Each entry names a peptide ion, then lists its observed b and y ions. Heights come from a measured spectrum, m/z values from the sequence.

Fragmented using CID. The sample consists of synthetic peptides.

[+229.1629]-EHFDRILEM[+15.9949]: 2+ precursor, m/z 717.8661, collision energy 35
359.213	100	b1
570.822	200	b7(2+)
635.343	999	b8(2+)
643.340	200	b3
677.365	599	y5
758.367	500	b4
1076.519	200	y8

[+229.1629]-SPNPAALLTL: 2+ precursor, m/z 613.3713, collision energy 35
233.150	43	y2
346.234	43	y3
414.255	413	b2
459.318	43	y4
528.298	999	b3
530.355	43	y5
601.392	43	y6
698.445	22	y7
767.425	109	b6
812.488	22	y8
880.509	130	b7
993.593	43	b8

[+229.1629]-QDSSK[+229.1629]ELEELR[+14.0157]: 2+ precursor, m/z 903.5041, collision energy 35
302.219	400	y2
358.229	100	b1
401.719	40	y6(2+)
431.261	120	y3
473.256	539	b2
502.792	70	b5(2+)
560.304	80	y4
567.314	90	b6(2+)
580.348	30	y7(2+)
623.864	70	y8(2+)
647.320	50	b4
667.380	999	y9(2+)
673.388	340	y5
688.377	290	b8(2+)
724.893	80	y10(2+)
752.898	529	b9(2+)
802.430	100	y6
809.440	290	b10(2+)
1004.578	50	b5
1133.620	240	b6
1159.688	80	y7
1246.704	190	b7
1333.752	559	y9
1375.747	260	b8
1448.779	250	y10
1504.790	559	b9
1617.874	240	b10

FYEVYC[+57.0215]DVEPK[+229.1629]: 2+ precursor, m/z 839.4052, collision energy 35
311.139	40	b2
376.276	100	y1
440.182	70	b3
473.328	999	y2
539.250	90	b4
570.284	20	y7(2+)
602.371	300	y3
684.339	30	y9(2+)
701.440	80	y4
702.313	100	b5
765.871	30	y10(2+)
816.466	140	y5
862.344	40	b6
976.497	220	y6
977.371	190	b7
1076.439	200	b8
1139.560	230	y7
1205.482	490	b9
1238.629	60	y8
1302.535	10	b10
1367.671	10	y9

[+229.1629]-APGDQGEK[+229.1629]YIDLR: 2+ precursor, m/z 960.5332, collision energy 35
288.203	390	y2
301.207	120	b1
403.230	20	y3
455.282	20	b3
570.308	529	b4
621.348	10	b8(2+)
675.883	260	y9(2+)
679.377	40	y5
698.367	30	b5
702.880	20	b9(2+)
733.396	20	y10(2+)
755.389	20	b6
759.422	30	b10(2+)
810.433	749	y12(2+)
816.935	190	b11(2+)
873.477	90	b12(2+)
884.431	140	b7
1036.635	150	y6
1165.678	10	y7
1222.699	50	y8
1241.689	40	b8
1350.758	360	y9
1404.752	30	b9
1465.785	20	y10
1517.836	50	b10
1522.806	10	y11
1619.859	300	y12
1632.863	999	b11
1745.947	50	b12

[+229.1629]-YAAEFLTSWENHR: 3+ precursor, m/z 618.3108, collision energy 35
175.119	10	y1
312.178	60	y2
371.175	130	y5(2+)
393.234	20	b1
414.691	210	y6(2+)
426.221	230	y3
464.271	50	b2
465.215	340	y7(2+)
521.757	80	y8(2+)
535.308	80	b3
555.263	450	y4
595.291	110	y9(2+)
664.350	719	b4
695.331	20	y11(2+)
730.849	10	y12(2+)
741.343	480	y5
811.419	999	b5
828.375	579	y6
839.907	130	b12(2+)
924.503	330	b6
929.422	529	y7
1025.551	120	b7
1042.506	50	y8
1112.583	60	b8

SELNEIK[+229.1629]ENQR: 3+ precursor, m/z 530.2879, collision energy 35
175.119	40	y1
217.082	120	b2
303.178	40	y2
330.166	60	b3
417.220	90	y3
444.209	110	b4
452.264	250	y5(2+)
508.806	569	y6(2+)
522.300	120	b7(2+)
546.263	130	y4
573.251	200	b5
586.822	30	b8(2+)
630.349	529	y8(2+)
643.843	50	b9(2+)
686.891	999	y9(2+)
707.872	90	b10(2+)
751.412	20	y10(2+)
903.521	10	y5

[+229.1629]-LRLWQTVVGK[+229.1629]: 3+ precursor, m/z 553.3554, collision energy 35
250.181	40	b2(2+)
266.686	20	y3(2+)
306.723	30	b3(2+)
343.254	10	b1
376.276	100	y1
399.763	60	b4(2+)
433.297	819	y2
463.792	190	b5(2+)
499.355	20	b2
514.316	559	b6(2+)
523.813	20	y7(2+)
532.366	999	y3
563.850	500	b7(2+)
612.439	20	b3
613.385	450	b8(2+)
631.434	210	y4
641.895	70	b9(2+)
658.406	30	y9(2+)
732.482	170	y5
798.519	30	b4
860.540	20	y6
926.577	40	b5
1027.625	50	b6
1046.620	20	y7
1126.693	70	b7
1225.762	30	b8
1282.783	10	b9

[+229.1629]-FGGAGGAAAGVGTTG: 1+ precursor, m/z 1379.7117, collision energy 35
434.225	40	y5
491.282	100	b3
562.319	160	b4
619.340	160	b5
633.320	10	y8
676.362	350	b6
747.399	629	b7
761.379	20	y10
818.436	819	b8
889.473	819	b9
946.494	889	b10
1003.480	40	y14
1045.563	999	b11
1102.584	320	b12
1203.632	320	b13
1304.680	280	b14

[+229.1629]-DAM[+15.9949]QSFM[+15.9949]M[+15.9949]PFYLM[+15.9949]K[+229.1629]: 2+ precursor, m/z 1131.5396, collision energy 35
345.197	222	b1
376.276	222	y1
416.234	111	b2
523.311	222	y2
563.270	111	b3
636.395	333	y3
691.328	222	b4
778.360	222	b5
799.459	222	y4
925.429	333	b6
1043.580	999	y6
1072.464	333	b7
1190.615	222	y7
1219.500	333	b8
1337.651	111	y8
1463.621	111	b10
1484.719	111	y9
1571.751	222	y10
1626.684	111	b11
1739.768	111	b12

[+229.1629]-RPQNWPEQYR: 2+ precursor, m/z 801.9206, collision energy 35
338.182	20	y2
386.271	260	b1
456.256	20	b5(2+)
466.241	270	y3
504.782	10	b6(2+)
569.304	90	b7(2+)
595.283	20	y4
609.289	20	y9(2+)
611.383	70	b3
633.333	210	b8(2+)
692.336	170	y5
714.865	260	b9(2+)
725.426	160	b4
878.416	120	y6
911.505	140	b5
992.458	40	y7
1008.558	10	b6
1120.517	40	y8
1137.600	410	b7
1217.570	999	y9
1265.659	70	b8
1428.722	230	b9

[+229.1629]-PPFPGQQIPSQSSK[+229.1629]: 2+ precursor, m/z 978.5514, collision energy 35
376.276	80	y1
463.308	50	y2
550.340	90	y3
571.344	320	b3
678.398	30	y4
693.383	10	y11(2+)
725.418	40	b5
765.430	60	y5
766.917	20	y12(2+)
853.477	110	b6
862.483	999	y6
981.536	180	b7
1094.620	589	b8
1103.626	70	y8
1191.672	10	b9
1231.684	30	y9
1278.704	30	b10
1288.706	40	y10
1385.759	480	y11
1406.763	60	b11
1493.795	40	b12
1532.827	20	y12
1580.827	50	b13
1629.880	140	y13